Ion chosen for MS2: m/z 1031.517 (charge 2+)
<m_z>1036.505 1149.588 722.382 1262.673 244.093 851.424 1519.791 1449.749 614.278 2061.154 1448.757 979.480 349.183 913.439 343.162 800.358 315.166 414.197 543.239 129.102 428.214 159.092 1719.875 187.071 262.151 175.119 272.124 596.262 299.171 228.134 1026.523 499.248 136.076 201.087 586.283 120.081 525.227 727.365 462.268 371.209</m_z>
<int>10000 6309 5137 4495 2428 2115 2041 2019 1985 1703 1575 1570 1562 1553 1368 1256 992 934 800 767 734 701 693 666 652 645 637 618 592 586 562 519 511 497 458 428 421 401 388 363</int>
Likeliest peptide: DAGVAEAWLLGQEPYLSSR
Est. probability: 0.99
Molecular formula: C92H140N24O30; Calculated monoisotopic mass: 2061.0167 Da; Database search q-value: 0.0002; From protein: Spectrin beta chain (sptbn1, A0AB13A3L2); Order not shown by the fragments: D1-A2, P14-Y15
Annotation: imm Y (136.076) | imm W (159.092) | y(1) (175.119) | b(2) (187.071) | int. AE (201.087) | int. AGV (228.134) | b(3) (244.093) | y(2) (262.151) | int. AEA (272.124) | int. LGQ (299.171) | a(4) (315.166) | b(4) (343.162) | y(3) (349.183) | int. AWL (371.209) | b(5) (414.197) | int. LGQE (428.214) | y(4) (462.268) | b(6)-H2O (525.227) | b(6) (543.239) | a(7) (586.283) | b(7)-H2O (596.262) | b(7) (614.278) | y(6) (722.382) | b(8) (800.358) | y(7) (851.424) | b(9) (913.439) | y(8) (979.480) | b(10) (1026.523) | y(9) (1036.505) | y(10) (1149.588) | y(11) (1262.673) | y(12) (1448.757) | y(12)+i (1449.749) | y(13) (1519.791) | y(15) (1719.875)

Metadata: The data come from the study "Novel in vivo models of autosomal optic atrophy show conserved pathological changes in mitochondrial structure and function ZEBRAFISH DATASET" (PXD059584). Source species: Danio rerio. Conditions of this sample: material: larval heads. Digest: trypsin. Run on Q Exactive. Where isotope peaks gave a fragment's charge, it was converted to its singly charged m/z.